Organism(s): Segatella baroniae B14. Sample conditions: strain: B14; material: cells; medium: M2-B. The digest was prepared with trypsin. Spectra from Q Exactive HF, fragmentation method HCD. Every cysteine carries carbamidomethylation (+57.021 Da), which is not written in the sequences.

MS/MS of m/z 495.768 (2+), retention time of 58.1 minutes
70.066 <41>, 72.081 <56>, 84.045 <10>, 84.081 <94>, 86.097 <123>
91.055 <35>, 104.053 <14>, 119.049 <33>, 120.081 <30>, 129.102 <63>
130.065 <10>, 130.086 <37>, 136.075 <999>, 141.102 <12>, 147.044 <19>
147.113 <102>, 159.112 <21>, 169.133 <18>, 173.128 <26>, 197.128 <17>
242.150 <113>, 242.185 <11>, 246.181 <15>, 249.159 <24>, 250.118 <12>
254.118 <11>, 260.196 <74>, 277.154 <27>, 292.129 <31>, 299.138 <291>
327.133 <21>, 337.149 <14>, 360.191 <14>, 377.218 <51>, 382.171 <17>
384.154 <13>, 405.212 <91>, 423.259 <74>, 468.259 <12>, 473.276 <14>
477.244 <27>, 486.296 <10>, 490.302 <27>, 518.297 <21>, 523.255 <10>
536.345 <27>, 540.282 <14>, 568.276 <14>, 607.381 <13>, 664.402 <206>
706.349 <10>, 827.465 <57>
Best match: YYGALYLK, 99%
Modifications: none | Elemental formula: C50H71N9O12 | Calculated monoisotopic mass: 989.5222 Da | Share of listed intensity explained: 81% | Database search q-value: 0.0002 | Order taken from the database: none
Ion assignments: 84.081 immonium K-17 | 86.097 immonium L/I | 129.102 y1-18 | 130.086 y1-17 | 136.075 immonium Y | 147.113 y1 | 242.150 int(GAL) | 242.185 y2-18 | 249.159 int(LY-28) | 260.196 y2 | 277.154 int(LY) | 292.129 int(YGA) | 299.138 a2 | 327.133 b2 | 384.154 b3 | 405.212 int(YGAL) | 423.259 y3 | 536.345 y4 | 540.282 a5 | 568.276 b5 | 607.381 y5 | 664.402 y6 | 827.465 y7